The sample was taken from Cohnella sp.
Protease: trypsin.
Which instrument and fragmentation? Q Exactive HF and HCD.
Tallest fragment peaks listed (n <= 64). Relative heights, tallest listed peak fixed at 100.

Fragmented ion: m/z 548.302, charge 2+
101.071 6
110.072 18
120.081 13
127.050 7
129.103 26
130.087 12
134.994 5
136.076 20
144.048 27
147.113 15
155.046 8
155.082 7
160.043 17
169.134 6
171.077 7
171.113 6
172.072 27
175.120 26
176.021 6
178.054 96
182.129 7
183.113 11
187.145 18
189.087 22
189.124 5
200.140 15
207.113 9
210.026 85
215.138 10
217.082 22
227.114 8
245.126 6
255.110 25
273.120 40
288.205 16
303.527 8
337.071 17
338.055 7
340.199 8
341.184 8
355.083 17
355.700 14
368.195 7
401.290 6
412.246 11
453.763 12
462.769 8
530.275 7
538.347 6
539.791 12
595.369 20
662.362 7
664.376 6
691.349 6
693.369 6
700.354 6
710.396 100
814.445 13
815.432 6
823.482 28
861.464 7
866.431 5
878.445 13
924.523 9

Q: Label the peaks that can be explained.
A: y1+ at 175.120 | y2+ at 288.205 | y3+ at 401.290 | y4+ at 538.347 | y5+ at 595.369 | y6+ at 710.396 | y6++ at 355.700 | y7+ at 823.482 | y7++ at 412.246 | y8+ at 924.523 | y8++ at 462.769 | b2+ at 172.072 | b3+ at 273.120 | y6-NH3+ at 693.369 | y8-H2O++ at 453.763 | b2-NH3+ at 155.046 | b3-H2O+ at 255.110 | b4-H2O+ at 368.195 | a3+ at 245.126 | precursor-NH3++ at 539.791 | immonium H at 110.072

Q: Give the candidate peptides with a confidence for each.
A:
1) GNTLN[Deamidated]GHIIR | 99%

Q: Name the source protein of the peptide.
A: Alpha/beta fold hydrolase (KB449_04510, A0ABT6TBJ5, Cohnella hashimotonis), residues 132 to 141.

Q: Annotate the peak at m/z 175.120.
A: The ion y1+ accounts for m/z 175.120: the last residue (R), charge 1+.

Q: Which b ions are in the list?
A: b2 and b3.

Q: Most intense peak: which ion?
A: The identity of the m/z 710.396 peak is y6+: the last 6 residues (NGHIIR), charge 1+.